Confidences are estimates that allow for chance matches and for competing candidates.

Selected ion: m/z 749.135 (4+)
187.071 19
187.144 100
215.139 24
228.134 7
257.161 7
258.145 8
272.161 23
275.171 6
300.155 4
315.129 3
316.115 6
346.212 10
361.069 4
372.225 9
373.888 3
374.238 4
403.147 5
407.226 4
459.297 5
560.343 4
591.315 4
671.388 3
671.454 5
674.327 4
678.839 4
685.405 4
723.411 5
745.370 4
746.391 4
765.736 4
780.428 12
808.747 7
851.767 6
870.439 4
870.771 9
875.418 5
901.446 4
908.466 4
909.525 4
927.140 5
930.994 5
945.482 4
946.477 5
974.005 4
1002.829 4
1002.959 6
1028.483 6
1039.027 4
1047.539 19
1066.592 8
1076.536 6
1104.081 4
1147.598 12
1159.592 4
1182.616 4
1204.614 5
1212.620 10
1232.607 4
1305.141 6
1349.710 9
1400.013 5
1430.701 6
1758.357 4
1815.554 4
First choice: TLGLGEESIFSRPEQPADTGKGYTLAQK
Probability: 0.99
Alternative assignments: nothing close
Share of listed intensity explained: 66%
Cleavages seen: 15 of 27
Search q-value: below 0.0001
Source protein: Aconitate hydratase B (acn, Q8KEY9)
Species: Chlorobaculum tepidum
Neutral mass: 2992.511 Da
Identified fragments:
mz,ion
187.07,internal GE
187.14,a2
215.14,b2
228.13,internal GLG
257.16,y2-H2O
258.15,y2-NH3
272.16,b3
275.17,y2
300.16,internal LGE
316.12,internal GEE
346.21,y3
403.15,internal GEES
459.30,y4
560.34,y5
591.32,y11^2
723.41,y6
780.43,y7
870.44,y24^3
870.77,y24^3 iso1
927.14,y26^3
974.01,y18^2
1039.03,y19-NH3^2
1047.54,b10
1066.59,y10
1104.08,y20^2
1147.60,y21^2
1305.14,y24^2
1349.71,y13

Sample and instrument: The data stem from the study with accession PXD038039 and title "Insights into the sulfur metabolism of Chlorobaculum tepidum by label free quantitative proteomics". Species: Chlorobaculum tepidum TLS. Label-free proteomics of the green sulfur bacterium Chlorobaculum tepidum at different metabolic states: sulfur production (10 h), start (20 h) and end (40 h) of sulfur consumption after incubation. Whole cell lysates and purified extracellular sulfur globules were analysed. Conditions of this sample: material: whole cell lysate; time: 40 hours post incubation. Enzymatic digestion was performed using trypsin. The spectra were recorded with HCD fragmentation.